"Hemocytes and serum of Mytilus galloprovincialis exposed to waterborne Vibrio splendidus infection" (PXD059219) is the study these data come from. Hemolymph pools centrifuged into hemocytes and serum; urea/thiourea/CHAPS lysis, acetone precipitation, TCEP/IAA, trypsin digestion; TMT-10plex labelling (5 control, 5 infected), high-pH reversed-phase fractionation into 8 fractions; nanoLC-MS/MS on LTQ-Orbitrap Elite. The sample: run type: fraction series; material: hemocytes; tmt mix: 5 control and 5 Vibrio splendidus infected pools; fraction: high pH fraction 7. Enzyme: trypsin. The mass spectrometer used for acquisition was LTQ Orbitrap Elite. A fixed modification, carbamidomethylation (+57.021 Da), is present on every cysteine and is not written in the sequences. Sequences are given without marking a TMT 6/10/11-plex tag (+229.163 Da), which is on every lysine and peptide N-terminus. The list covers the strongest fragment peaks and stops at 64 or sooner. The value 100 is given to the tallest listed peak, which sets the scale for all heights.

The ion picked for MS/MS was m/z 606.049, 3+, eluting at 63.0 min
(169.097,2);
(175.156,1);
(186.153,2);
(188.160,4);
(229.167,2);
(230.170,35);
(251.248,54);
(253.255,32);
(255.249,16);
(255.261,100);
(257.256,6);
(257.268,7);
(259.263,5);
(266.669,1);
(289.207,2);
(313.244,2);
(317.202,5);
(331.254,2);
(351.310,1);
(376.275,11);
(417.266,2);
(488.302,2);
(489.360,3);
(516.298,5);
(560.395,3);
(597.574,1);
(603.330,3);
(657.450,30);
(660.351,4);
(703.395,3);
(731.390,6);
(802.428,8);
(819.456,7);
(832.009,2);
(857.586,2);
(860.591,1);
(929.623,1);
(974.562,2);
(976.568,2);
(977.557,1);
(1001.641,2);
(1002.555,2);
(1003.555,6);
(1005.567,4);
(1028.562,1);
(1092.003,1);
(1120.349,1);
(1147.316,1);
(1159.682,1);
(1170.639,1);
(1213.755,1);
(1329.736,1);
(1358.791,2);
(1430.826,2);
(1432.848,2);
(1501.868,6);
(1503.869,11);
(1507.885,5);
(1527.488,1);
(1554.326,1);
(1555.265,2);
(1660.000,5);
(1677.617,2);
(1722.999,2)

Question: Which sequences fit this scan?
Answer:
1) SQASGAAKPAIK: 0.99

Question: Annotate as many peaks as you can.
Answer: [(230.170, "cleaved tag"), (289.207, "a1"), (317.202, "b1"), (376.275, "y1"), (417.266, "a2"), (488.302, "a3"), (489.360, "y2"), (516.298, "b3"), (560.395, "y3"), (603.330, "b4"), (657.450, "y4"), (660.351, "b5"), (703.395, "a6"), (731.390, "b6"), (802.428, "b7"), (1159.682, "b8")]

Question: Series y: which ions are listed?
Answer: y1, y2, y3 and y4.